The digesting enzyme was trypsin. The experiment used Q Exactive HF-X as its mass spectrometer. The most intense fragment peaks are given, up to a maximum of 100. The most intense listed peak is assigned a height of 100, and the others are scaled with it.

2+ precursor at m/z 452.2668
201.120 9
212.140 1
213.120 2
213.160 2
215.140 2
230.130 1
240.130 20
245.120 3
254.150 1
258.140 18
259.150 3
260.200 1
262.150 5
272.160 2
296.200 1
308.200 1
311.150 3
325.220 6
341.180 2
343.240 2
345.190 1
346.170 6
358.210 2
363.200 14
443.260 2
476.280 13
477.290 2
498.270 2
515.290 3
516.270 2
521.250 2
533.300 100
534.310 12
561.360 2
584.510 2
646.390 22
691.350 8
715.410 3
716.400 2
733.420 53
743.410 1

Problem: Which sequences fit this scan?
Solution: GLSLGLTSR, 99%

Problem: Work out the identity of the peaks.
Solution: y2 262.15 | y3 363.20 | y4 476.28 | y5 533.30 | y6 646.39 | y7 733.42 | b3 258.14 | y2-NH3 245.12 | y3-H2O 345.19 | y3-NH3 346.17 | y4-NH3++ 230.13 | y5-H2O 515.29 | y5-NH3 516.27 | y7-H2O 715.41 | y7-NH3 716.40 | y7-H2O++ 358.21 | b3-H2O 240.13 | p-H2O++ 443.26 | int(LT) 215.14 | int(GLT-H2O) 254.15 | int(GLT) 272.16

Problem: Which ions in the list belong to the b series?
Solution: b3.

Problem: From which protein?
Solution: Haloacid dehalogenase-like hydrolase domain-containing protein 3 (Hdhd3, A6J7V3), residues 64 to 72.

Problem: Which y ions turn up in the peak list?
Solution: y2, y3, y4, y5, y6 and y7.